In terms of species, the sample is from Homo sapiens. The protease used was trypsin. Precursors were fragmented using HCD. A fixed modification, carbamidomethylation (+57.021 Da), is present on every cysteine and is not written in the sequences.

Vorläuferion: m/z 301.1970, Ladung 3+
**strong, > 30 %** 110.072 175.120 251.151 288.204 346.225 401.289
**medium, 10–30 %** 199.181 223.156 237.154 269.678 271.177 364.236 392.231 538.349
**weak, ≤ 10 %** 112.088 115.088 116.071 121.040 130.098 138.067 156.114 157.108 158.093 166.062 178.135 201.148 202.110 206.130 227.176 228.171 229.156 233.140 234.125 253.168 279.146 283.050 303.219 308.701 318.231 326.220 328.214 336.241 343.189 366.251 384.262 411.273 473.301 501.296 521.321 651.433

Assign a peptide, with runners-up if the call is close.
HLLHLLR [confident, 99%]

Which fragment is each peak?
110.07 [imm(H)], 112.09 [imm(R-NH3)], 157.11 [y1-H2O], 158.09 [y1-NH3], 175.12 [y1], 199.18 [LL-CO internal], 201.15 [y3++], 223.16 [a2], 227.18 [LL internal], 233.14 [b2-H2O], 251.15 [b2], 269.68 [y4++], 271.18 [y2-NH3], 288.20 [y2], 326.22 [y5++], 336.24 [a3], 346.23 [b3-H2O], 364.24 [b3], 384.26 [y3-NH3], 401.29 [y3], 473.30 [a4], 501.30 [b4], 521.32 [y4-NH3], 538.35 [y4], 651.43 [y5]

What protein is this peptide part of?
FERM domain-containing protein 1 (FRMD1, Q8N878), residues 319 to 325.

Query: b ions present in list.
b2, b3 and b4.

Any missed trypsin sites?
None present.